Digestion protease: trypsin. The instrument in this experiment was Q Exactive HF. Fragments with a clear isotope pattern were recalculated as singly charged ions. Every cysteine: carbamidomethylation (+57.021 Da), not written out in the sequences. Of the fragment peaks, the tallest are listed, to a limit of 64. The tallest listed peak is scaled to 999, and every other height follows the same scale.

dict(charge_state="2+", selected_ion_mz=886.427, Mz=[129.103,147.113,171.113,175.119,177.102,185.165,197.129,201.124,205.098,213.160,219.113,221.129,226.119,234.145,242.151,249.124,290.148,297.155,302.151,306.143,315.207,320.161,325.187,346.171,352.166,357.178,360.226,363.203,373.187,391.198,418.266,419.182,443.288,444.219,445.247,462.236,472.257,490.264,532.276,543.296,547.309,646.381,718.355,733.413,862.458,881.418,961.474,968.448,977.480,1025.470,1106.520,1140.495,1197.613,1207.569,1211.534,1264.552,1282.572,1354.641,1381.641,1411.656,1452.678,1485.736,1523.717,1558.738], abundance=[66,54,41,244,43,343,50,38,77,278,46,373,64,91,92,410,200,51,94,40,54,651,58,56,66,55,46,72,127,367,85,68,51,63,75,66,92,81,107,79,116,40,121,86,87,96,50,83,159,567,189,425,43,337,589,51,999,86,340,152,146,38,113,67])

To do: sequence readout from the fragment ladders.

Precursor neutral mass is 1770.839 Da (m/z 886.427, charge state 2+).

y series from the C-terminal end, starting value H2O + H+ (19.018):
y1 175.119: +156.101 = R
y2 290.148: +115.029 = D
y4 532.276: +242.128 = possibly E + L/I, or K + N
y5 718.355: +186.079 = W
y6 881.418: +163.063 = Y
y7 968.448: +87.030 = S
y8 1025.470: +57.022 = G
y9 1140.495: +115.025 = D
y10 1211.534: +71.039 = A
y11 1282.572: +71.038 = A
y12 1381.641: +99.069 = V
y13 1452.678: +71.037 = A
y14 1523.717: +71.039 = A
Difference between MH+ and the last y ion: 248.13 = possibly F + T

b ladder, starting at 1.007 for a proton, read from the N-terminus:
b2 249.124: +248.117 = possibly F + T
b3 320.161: +71.037 = A
b4 391.198: +71.037 = A
b5 490.264: +99.066 = V

These steps get as far as {248.117}AAVAADGSYW{242.128}DR, leaving the gaps open.

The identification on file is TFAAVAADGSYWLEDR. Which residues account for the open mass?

248.117 Da is TF, whose residues add up to 248.116.
242.128 Da is LE, whose residues add up to 242.127.
The whole peptide comes to 1770.821 Da, against 1770.839 measured.

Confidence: probable, 90%
Ions assigned: y11 = 1282.572, b3 = 320.161, y10 = 1211.534, y8 = 1025.470, y9 = 1140.495, b2 = 249.124, a2 = 221.129, b4 = 391.198, y12 = 1381.641, y1 = 175.119, y2 = 290.148, y13 = 1452.678, b4-H2O = 373.187, y5 = 718.355, y14 = 1523.717, y4 = 532.276, y6 = 881.418, b3-H2O = 302.151, internal-AAV = 242.151, b5-H2O = 472.257, y7 = 968.448, b5 = 490.264, b6-H2O = 543.296, a4 = 363.203, internal-VAAD = 357.178, y11-H2O = 1264.552, internal-FA = 219.113, internal-AV = 171.113